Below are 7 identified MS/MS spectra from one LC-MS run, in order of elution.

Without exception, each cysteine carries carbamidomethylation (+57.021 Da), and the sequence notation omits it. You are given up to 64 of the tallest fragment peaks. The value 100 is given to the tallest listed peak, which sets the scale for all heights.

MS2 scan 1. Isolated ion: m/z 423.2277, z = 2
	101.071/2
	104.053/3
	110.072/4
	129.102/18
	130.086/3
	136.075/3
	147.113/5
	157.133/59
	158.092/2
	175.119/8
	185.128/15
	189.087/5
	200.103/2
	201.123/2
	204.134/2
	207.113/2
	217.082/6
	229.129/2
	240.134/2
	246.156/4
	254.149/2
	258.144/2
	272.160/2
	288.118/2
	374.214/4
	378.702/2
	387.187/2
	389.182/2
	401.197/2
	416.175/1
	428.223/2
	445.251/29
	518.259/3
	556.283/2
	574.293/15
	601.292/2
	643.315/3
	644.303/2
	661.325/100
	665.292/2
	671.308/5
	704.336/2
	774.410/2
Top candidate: ALSEAQAR
Certainty: near certain
Modified residues: none
Precursor error: +0.7 ppm
Matched intensity: 81%
Observed mass: 844.441 Da
Interpreted peaks: y1 (175.119), y2 (246.156), y3 (374.214), y4 (445.251), y5 (574.293), y6 (661.325), y7 (774.410), b2 (185.128), b3 (272.160), y1-NH3 (158.092), y2-NH3 (229.129), y4-NH3 (428.223), y5-H2O (556.283), y6-H2O (643.315), y6-NH3 (644.303), y7-H2O++ (378.702), b3-H2O (254.149), a2 (157.133), internal SE-CO (189.087), internal AQ (200.103), internal LS (201.123), internal SE (217.082), internal SEA (288.118), internal SEAQ (416.175), immonium Q (101.071)

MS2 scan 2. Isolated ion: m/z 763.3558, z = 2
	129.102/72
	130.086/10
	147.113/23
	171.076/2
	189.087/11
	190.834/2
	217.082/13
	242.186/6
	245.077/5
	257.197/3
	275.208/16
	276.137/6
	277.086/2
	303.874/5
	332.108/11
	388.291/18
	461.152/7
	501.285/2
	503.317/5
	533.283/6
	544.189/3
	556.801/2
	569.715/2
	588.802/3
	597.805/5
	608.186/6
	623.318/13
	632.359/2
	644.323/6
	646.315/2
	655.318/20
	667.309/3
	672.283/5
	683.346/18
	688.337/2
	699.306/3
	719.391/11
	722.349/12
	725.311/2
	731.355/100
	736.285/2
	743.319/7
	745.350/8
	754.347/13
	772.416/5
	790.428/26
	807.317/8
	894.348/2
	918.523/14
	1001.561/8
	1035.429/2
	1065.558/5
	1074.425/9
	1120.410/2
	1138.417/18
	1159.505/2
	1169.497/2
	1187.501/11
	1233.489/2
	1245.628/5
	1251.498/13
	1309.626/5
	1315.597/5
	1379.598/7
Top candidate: SEDEM[Oxidation]KASEDLKK
Certainty: near certain
Modified residues: oxidation on M5
Precursor error: -0.5 ppm
Matched intensity: 89%
Observed mass: 1524.697 Da
Interpreted peaks: y1 (147.113), y2 (275.208), y3 (388.291), y4 (503.317), y5 (632.359), y6 (719.391), y7 (790.428), y8 (918.523), y9 (1065.558), y9++ (533.283), y10++ (597.805), y11 (1309.626), y11++ (655.318), b2 (217.082), b3 (332.108), b4 (461.152), b5 (608.186), b6 (736.285), b7 (807.317), b8 (894.348), b10 (1138.417), b10++ (569.715), b11 (1251.498), b12 (1379.598), y1-H2O (129.102), y1-NH3 (130.086), y2-H2O (257.197), y7-H2O (772.416), y9-CH4SO (1001.561), y9-CH4SO++ (501.285), y10-H2O++ (588.802), y11-CH4SO (1245.628), y11-CH4SO++ (623.318), y11-H2O++ (646.315), b5-CH4SO (544.189), b6-CH4SO (672.283), b7-CH4SO (743.319), b10-CH4SO (1074.425), b10-H2O (1120.410), b11-CH4SO (1187.501), b11-H2O (1233.489), b12-CH4SO (1315.597), a2 (189.087), p-CH4SO++ (731.355), p-H2O++ (754.347), internal LK (242.186), internal ED (245.077), internal M[Oxidation]K (276.137), internal EM[Oxidation] (277.086)

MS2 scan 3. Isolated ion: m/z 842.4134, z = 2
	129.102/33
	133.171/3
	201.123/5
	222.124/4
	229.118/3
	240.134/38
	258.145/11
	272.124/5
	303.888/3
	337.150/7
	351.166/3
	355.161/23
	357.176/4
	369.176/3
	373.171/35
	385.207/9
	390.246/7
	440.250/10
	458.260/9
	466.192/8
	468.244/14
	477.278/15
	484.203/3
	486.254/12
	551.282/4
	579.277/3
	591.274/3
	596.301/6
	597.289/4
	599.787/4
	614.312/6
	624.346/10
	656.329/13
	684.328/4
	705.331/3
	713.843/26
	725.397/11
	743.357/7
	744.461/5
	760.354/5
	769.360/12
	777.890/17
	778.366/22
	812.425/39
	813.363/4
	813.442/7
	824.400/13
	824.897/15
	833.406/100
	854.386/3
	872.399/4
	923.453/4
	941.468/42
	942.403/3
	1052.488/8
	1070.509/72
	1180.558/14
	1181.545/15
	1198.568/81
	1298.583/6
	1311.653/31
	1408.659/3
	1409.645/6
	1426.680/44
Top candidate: EKDIQEESTFSSRK
Certainty: near certain
Modified residues: none
Precursor error: +0.7 ppm
Matched intensity: 84%
Observed mass: 1682.812 Da
Interpreted peaks: y3 (390.246), y4 (477.278), y5 (624.346), y6 (725.397), y7 (812.425), y8 (941.468), y9 (1070.509), y10 (1198.568), y10++ (599.787), y11 (1311.653), y11++ (656.329), y12 (1426.680), y12++ (713.843), y13++ (777.890), b2 (258.145), b3 (373.171), b4 (486.254), b5 (614.312), b6 (743.357), b7 (872.399), b13++ (769.360), y1-H2O (129.102), y8-H2O (923.453), y10-H2O (1180.558), y10-NH3 (1181.545), y10-NH3++ (591.274), y12-H2O (1408.659), y12-NH3 (1409.645), y12-NH3++ (705.331), b2-H2O (240.134), b3-H2O (355.161), b4-H2O (468.244), b5-H2O (596.301), b5-NH3 (597.289), b7-H2O (854.386), b8-NH3 (942.403), b13-H2O++ (760.354), a4 (458.260), p-H2O++ (833.406), internal DI-CO (201.123), internal DI (229.118), internal DIQ (357.176)

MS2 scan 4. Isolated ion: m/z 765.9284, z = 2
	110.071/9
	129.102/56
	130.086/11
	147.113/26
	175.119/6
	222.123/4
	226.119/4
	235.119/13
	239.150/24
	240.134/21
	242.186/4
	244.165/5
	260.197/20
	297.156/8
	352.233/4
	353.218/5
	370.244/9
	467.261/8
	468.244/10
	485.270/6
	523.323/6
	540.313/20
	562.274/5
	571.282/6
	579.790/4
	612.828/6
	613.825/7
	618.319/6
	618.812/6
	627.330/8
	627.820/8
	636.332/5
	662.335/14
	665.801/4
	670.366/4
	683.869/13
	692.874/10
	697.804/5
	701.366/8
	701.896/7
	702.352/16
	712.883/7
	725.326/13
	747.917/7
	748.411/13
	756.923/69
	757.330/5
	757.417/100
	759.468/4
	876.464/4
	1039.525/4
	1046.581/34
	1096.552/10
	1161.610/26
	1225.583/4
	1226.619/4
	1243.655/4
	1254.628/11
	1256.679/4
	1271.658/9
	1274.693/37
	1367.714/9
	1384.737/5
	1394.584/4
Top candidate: QKIDGTERETILK
Certainty: near certain
Modified residues: none
Precursor error: +0.6 ppm
Matched intensity: 71%
Observed mass: 1529.842 Da
Interpreted peaks: y1 (147.113), y2 (260.197), y6 (759.468), y9 (1046.581), y10 (1161.610), y11 (1274.693), y12++ (701.896), b3 (370.244), b4 (485.270), b10++ (579.790), b11 (1271.658), b11++ (636.332), b12 (1384.737), b12++ (692.874), y1-H2O (129.102), y1-NH3 (130.086), y2-H2O (242.186), y11-H2O (1256.679), b2-H2O (239.150), b2-NH3 (240.134), b3-H2O (352.233), b3-NH3 (353.218), b4-H2O (467.261), b4-NH3 (468.244), b10-NH3++ (571.282), b11-NH3 (1254.628), b11-H2O++ (627.330), b11-NH3++ (627.820), b12-NH3 (1367.714), b12-H2O++ (683.869), a11 (1243.655), p-H2O++ (756.923), p-NH3++ (757.417)

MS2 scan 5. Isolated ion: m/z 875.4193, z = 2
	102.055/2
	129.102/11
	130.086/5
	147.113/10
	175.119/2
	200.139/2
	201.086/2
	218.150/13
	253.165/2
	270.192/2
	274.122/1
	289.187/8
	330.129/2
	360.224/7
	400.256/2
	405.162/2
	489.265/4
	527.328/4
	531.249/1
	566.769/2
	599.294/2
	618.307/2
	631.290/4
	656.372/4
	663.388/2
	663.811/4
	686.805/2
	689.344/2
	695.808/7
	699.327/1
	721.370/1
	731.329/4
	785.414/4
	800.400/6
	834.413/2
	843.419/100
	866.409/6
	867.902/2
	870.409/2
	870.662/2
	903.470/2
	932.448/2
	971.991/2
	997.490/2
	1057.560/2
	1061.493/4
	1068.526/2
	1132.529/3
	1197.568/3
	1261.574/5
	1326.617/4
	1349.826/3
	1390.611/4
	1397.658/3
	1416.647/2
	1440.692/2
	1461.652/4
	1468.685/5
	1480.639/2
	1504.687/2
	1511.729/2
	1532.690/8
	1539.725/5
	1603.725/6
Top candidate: LRSAVEEM[Oxidation]EAEEAAAK
Certainty: near certain
Modified residues: oxidation on M8
Precursor error: -0.6 ppm
Matched intensity: 87%
Observed mass: 1748.824 Da
Interpreted peaks: y1 (147.113), y2 (218.150), y3 (289.187), y4 (360.224), y5 (489.265), y6 (618.307), y7 (689.344), y14 (1480.639), b2 (270.192), b5 (527.328), b6 (656.372), b7 (785.414), b8 (932.448), b9 (1061.493), b9++ (531.249), b10 (1132.529), b10++ (566.769), b11 (1261.574), b11++ (631.290), b12 (1390.611), b12++ (695.808), b13 (1461.652), b13++ (731.329), b14 (1532.690), b15 (1603.725), y1-H2O (129.102), y1-NH3 (130.086), y2-H2O (200.139), y14-CH4SO (1416.647), b2-NH3 (253.165), b9-CH4SO (997.490), b10-CH4SO (1068.526), b11-CH4SO (1197.568), b12-CH4SO (1326.617), b12-H2O++ (686.805), b13-CH4SO (1397.658), b14-CH4SO (1468.685), b15-CH4SO (1539.725), a14 (1504.687), p-CH4SO++ (843.419), p-H2O++ (866.409), internal EA (201.086), internal EAE (330.129), immonium E (102.055)

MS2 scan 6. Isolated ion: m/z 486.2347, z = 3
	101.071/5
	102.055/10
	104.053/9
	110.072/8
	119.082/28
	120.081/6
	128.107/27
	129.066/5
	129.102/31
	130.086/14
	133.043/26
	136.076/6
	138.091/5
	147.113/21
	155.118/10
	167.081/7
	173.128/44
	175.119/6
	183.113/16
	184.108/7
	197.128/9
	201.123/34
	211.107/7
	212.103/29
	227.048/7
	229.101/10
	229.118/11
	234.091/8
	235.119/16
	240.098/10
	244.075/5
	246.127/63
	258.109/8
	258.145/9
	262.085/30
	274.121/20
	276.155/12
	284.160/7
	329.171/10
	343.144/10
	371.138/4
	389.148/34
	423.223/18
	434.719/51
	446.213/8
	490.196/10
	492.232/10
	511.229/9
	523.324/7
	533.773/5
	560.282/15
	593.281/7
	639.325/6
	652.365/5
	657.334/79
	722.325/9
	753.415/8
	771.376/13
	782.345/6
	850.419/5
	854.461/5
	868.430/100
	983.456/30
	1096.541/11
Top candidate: VTCLDPNPHFEK
Certainty: near certain
Modified residues: only the fixed ones
Precursor error: +0.4 ppm
Matched intensity: 81%
Observed mass: 1455.682 Da
Interpreted peaks: y1 (147.113), y2 (276.155), y3 (423.223), y4 (560.282), y5 (657.334), y5++ (329.171), y6 (771.376), y7 (868.430), y7++ (434.719), y8 (983.456), y8++ (492.232), y9 (1096.541), b2 (201.123), y1-H2O (129.102), y1-NH3 (130.086), y2-H2O (258.145), y5-H2O (639.325), y7-H2O (850.419), b2-H2O (183.113), b3-H2O (343.144), b7-H2O (782.345), a2 (173.128), internal PN-CO (184.108), internal PN (212.103), internal LD (229.118), internal TC-CO (234.091), internal PH (235.119), internal TC-H2O (244.075), internal CL-CO (246.127), internal TC (262.085), internal CL (274.121), internal CLD (389.148), internal PNPH (446.213), internal TCLD (490.196), internal PHFE (511.229), internal PNPHF (593.281), internal PNPHFE (722.325), immonium E (102.055), immonium H (110.072), immonium F (120.081), immonium C(cam) (133.043)

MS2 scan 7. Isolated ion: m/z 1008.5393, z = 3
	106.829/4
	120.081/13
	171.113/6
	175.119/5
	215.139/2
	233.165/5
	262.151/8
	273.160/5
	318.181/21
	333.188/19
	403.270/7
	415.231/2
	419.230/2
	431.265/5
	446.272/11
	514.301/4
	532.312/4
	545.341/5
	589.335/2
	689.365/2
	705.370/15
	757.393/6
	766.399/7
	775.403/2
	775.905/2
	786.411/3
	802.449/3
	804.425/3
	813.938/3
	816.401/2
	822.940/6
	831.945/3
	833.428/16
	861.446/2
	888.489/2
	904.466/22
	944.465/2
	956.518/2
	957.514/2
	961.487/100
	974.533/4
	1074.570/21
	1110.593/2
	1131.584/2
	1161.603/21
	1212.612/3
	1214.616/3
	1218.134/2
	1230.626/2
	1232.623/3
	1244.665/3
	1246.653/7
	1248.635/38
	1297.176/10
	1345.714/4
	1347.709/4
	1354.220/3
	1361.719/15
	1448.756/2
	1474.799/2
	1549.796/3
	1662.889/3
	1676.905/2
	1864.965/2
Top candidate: VAFITGGGTGLGKGMTTLLSSLGAQCVIASR
Certainty: near certain
Modified residues: only the fixed ones
Precursor error: +0.6 ppm
Matched intensity: 90%
Observed mass: 3022.596 Da
Interpreted peaks: y1 (175.119), y2 (262.151), y3 (333.188), y4 (446.272), y5 (545.341), y6 (705.370), y7 (833.428), y8 (904.466), y9 (961.487), y10 (1074.570), y11 (1161.603), y12 (1248.635), y13 (1361.719), y14 (1474.799), y16 (1676.905), y18 (1864.965), y22++ (1110.593), y25++ (1218.134), y26++ (1246.653), y27++ (1297.176), b2 (171.113), b3 (318.181), b4 (431.265), b5 (532.312), b6 (589.335), b9 (804.425), b10 (861.446), b11 (974.533), b15 (1347.709), b16 (1448.756), b17 (1549.796), b17++ (775.403), b18 (1662.889), b18++ (831.945), b19++ (888.489), y7-NH3 (816.401), y9-NH3 (944.465), y12-H2O (1230.626), b5-H2O (514.301), b9-H2O (786.411), b11-H2O (956.518), b17-H2O++ (766.399), b18-H2O++ (822.940), a4 (403.270), internal IT (215.139), internal FITG (419.230), immonium F (120.081), b17++ isotope (775.905), b11-H2O isotope (957.514)

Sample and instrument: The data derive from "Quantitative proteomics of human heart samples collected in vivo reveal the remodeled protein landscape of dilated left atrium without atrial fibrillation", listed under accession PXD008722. The sample was sourced from Homo sapiens. Peptides were generated by digestion with trypsin. Mass spectrometer Q Exactive, fragmentation HCD.